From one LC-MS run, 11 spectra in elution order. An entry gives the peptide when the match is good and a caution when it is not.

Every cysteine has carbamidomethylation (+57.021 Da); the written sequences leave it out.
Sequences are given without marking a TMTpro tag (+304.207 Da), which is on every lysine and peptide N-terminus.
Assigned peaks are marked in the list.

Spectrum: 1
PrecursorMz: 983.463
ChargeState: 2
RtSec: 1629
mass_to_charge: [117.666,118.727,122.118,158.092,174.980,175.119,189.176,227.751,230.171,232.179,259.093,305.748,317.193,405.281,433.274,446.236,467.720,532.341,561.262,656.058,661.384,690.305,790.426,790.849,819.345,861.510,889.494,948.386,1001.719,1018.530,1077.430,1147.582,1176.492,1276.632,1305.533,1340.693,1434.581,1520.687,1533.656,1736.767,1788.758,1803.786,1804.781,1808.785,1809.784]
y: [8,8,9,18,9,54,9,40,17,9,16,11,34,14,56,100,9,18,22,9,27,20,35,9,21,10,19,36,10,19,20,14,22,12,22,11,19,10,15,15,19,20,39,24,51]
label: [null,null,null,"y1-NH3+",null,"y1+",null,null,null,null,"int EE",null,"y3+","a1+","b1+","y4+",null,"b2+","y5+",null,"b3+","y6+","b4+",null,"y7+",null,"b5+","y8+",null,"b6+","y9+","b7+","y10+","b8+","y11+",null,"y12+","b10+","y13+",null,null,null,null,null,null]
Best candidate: QVEEVEEEEDEAAR (99%)

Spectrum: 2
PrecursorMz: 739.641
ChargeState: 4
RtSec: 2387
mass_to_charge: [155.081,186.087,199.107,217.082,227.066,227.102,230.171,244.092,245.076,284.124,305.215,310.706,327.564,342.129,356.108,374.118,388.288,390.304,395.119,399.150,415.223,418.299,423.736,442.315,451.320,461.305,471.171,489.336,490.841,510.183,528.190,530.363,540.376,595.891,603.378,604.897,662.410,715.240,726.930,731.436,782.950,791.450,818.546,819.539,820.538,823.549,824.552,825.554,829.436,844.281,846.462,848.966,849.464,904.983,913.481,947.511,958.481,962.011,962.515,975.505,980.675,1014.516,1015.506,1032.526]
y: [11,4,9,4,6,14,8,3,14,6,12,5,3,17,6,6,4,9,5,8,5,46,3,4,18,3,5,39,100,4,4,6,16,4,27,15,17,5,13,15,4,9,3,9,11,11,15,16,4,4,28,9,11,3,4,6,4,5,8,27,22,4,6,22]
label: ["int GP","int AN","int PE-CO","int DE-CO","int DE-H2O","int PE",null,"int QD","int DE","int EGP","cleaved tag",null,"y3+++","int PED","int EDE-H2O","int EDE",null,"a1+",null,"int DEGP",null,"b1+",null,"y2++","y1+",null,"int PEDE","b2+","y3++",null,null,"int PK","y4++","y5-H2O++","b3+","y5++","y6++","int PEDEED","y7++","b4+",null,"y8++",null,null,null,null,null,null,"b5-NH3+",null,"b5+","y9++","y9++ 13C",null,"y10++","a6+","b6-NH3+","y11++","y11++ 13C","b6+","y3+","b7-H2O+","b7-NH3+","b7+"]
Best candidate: LANQDEGPEDEEDEVPKK at M+1 (99%)

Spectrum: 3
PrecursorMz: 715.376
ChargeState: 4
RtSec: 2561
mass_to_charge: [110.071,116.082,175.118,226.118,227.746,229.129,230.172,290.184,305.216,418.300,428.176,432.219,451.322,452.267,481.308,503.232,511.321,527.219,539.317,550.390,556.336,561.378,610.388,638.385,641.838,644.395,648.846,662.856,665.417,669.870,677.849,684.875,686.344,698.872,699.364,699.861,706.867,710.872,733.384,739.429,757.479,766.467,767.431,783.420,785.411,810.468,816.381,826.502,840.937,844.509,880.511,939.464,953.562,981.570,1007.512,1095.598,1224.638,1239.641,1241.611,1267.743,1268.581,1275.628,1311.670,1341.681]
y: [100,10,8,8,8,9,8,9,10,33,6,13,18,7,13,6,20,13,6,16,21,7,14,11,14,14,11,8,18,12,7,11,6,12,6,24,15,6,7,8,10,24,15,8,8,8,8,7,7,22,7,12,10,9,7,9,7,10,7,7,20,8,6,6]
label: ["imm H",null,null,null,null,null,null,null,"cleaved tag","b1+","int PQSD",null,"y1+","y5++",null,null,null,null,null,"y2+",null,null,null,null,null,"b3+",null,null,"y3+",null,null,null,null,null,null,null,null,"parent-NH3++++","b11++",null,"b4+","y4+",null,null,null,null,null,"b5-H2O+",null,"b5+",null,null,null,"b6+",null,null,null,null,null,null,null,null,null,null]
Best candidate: LPELSHPQSDGVDSTSHTDVK at M+1 (98%)

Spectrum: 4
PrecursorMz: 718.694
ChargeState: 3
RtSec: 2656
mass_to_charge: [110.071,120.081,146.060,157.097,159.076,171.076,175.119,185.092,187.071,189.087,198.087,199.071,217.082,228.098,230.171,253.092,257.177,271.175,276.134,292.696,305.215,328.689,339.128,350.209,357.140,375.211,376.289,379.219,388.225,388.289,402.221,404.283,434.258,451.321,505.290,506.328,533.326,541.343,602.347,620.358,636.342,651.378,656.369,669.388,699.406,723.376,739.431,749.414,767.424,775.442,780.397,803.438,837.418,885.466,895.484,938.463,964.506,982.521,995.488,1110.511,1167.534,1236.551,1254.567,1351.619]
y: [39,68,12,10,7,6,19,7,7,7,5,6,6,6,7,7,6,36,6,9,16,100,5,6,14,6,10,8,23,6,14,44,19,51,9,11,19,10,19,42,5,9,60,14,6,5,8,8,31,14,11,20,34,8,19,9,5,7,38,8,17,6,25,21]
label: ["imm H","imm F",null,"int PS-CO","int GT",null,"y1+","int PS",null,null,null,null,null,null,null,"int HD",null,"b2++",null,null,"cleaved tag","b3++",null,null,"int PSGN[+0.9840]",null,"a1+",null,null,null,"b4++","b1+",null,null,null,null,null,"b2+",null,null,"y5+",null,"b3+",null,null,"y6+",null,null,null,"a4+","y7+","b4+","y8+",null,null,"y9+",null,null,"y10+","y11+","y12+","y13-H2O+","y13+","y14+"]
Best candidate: VHDFPSGN[+0.9840]GTGGSFSLNR (90%)

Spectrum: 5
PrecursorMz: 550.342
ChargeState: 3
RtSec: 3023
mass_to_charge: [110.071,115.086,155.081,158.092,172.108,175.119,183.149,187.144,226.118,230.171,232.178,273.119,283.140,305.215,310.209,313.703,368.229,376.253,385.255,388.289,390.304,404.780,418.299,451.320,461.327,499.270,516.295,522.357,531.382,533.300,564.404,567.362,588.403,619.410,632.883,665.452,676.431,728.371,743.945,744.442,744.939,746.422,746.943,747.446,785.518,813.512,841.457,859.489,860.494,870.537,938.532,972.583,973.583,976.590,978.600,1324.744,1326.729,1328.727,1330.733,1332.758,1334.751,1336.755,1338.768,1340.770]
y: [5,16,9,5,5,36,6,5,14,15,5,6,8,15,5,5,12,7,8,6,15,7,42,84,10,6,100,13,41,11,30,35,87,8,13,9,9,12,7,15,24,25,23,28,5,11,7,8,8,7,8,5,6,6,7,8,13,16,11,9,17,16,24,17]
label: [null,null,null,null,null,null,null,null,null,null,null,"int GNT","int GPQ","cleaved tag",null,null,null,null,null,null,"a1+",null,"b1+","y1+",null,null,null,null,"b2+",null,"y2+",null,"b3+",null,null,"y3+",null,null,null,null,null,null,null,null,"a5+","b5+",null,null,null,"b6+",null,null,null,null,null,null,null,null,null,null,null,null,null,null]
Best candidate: ILGPQGNTIK (90%)

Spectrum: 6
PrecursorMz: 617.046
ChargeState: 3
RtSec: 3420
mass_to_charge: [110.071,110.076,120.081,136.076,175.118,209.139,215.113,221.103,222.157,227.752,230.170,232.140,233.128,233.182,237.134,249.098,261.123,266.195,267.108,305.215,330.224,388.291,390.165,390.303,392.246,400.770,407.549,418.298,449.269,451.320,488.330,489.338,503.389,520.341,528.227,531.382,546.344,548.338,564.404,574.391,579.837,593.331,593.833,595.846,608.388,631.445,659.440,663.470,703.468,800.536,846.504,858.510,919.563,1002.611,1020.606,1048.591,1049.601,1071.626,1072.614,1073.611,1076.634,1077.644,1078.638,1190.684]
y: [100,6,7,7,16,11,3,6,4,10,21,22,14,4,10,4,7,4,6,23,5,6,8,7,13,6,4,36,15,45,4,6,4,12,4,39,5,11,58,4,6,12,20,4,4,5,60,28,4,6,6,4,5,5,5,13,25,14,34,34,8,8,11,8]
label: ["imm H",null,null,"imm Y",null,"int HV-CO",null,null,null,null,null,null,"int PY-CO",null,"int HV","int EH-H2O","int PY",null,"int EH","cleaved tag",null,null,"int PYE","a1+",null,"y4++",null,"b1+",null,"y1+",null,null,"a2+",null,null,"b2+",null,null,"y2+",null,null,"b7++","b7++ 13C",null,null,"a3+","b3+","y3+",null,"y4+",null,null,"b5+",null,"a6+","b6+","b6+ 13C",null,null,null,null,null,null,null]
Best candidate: LIQPYEHVIK at M+1 (99%)

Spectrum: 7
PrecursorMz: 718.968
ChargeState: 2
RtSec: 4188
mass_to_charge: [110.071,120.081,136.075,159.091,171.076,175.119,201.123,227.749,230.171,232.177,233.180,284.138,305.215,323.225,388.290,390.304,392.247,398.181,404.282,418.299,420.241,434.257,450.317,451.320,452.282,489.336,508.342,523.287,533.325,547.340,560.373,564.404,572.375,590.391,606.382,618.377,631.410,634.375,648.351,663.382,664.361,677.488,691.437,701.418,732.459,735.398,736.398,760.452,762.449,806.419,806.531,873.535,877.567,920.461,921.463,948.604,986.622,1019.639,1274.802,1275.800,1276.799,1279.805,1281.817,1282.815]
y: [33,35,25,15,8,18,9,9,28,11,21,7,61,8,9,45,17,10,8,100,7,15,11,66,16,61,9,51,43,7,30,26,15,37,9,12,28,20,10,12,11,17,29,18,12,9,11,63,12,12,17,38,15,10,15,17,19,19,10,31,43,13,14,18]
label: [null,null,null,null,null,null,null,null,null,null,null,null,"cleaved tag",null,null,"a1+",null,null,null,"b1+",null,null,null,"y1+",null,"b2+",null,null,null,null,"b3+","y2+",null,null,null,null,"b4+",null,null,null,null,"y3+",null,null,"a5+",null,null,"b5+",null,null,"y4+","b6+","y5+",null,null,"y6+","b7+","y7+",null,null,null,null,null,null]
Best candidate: LAAAELLK (99%)

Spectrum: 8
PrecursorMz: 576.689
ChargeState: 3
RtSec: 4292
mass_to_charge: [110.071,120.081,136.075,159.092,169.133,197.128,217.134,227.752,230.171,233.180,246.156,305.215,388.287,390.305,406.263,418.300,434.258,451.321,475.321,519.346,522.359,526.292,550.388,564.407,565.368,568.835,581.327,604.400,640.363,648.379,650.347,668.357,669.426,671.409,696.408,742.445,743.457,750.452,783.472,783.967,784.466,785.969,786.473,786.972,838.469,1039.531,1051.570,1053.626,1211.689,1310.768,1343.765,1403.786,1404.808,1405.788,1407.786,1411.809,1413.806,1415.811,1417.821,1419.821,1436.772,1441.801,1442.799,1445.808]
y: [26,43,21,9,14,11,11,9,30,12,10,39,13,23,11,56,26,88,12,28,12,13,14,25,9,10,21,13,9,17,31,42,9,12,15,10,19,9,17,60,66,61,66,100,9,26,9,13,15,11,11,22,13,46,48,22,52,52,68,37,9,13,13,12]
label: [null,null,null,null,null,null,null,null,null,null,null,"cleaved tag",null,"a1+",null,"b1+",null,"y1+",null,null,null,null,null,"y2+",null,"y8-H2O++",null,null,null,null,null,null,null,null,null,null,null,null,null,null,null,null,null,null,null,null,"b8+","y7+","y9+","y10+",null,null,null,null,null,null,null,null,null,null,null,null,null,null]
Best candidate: LVGTPGAELLK, carrying a sodium ion in place of a proton (+21.982 Da) at an undetermined site (90%)

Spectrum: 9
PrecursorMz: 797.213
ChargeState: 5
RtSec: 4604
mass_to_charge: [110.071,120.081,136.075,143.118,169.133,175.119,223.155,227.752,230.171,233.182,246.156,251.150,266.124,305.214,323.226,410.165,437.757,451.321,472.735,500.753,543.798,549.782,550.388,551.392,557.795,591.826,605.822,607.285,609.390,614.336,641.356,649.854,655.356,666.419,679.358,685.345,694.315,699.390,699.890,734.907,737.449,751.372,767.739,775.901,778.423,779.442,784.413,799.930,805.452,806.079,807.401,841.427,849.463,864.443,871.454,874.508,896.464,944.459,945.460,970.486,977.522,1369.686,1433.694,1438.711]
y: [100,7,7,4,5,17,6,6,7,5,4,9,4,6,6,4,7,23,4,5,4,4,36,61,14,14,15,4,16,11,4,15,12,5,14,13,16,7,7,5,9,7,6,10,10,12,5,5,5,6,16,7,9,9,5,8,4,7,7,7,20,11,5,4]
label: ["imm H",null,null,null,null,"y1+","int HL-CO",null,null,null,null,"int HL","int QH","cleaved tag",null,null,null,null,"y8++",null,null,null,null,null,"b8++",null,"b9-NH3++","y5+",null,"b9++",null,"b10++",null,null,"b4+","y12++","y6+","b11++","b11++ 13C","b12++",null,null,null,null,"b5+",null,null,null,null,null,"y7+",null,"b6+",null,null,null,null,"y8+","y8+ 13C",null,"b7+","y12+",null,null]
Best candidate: TASDVAQHLAVAEEPDLHGPAPVPTNLHLSVSMDR at M+3 (90%)

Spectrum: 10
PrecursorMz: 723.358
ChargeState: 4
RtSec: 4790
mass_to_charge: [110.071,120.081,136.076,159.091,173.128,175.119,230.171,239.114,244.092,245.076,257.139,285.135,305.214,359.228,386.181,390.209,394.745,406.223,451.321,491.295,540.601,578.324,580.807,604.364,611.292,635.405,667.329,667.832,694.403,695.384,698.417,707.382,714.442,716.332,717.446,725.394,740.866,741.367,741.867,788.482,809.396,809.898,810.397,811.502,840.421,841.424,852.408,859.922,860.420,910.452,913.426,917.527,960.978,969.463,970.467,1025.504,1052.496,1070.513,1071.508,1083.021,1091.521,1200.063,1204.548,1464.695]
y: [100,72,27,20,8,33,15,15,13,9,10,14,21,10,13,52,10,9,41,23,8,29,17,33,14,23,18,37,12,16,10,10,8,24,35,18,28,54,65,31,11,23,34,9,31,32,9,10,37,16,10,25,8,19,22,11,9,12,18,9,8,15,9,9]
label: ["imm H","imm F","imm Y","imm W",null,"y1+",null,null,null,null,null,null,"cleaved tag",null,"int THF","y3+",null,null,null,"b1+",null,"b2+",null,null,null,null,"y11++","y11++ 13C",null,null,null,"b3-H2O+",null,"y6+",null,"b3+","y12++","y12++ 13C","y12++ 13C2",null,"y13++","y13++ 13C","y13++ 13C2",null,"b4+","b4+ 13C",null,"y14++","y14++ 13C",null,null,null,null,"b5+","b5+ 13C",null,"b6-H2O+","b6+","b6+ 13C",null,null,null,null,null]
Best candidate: WSFDETVTHFIYQGRPNDTNR at M+3 (90%) or WSFDETVTHFIYQ[+0.9840]GRPNDTNR at M+2 (10%)
The 1 Da shift has two readings: isotope or deamidation.

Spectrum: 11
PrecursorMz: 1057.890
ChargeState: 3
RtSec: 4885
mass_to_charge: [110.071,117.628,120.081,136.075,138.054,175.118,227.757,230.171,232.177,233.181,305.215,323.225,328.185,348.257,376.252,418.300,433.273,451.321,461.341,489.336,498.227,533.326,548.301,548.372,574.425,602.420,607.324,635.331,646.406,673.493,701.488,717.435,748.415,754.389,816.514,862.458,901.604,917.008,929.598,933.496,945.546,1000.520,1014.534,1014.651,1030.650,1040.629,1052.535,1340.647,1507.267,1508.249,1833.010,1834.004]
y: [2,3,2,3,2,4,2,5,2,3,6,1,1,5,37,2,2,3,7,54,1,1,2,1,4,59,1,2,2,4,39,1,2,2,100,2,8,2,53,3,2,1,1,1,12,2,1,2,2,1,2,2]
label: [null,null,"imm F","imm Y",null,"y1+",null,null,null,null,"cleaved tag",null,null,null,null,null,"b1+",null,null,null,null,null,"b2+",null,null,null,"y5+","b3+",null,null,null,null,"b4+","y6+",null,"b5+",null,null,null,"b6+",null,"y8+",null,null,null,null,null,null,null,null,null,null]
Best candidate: QDSINAYNEPNSTKFVFMLSTR at M+1 (70%) or QDSINAYNEPN[+0.9840]STKFVFMLSTR (15%)
The 1 Da shift has two readings: isotope or deamidation.

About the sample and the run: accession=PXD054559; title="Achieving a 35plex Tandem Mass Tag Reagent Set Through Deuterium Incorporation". The sample comes from Homo sapiens. The study extends TMTpro isobaric tagging to a 35-plex set by adding deuterium-containing reporter variants, normalising non-deuterated and deuterated channels as separate sub-plexes joined by a bridge channel. The approach was applied to compare protein expression between human cell lines and to a cysteine chemoproteomics experiment for compounds binding Pin1 cysteine-113. Sample conditions: material: cells. Digestion: trypsin. The peptide ions were fragmented by HCD.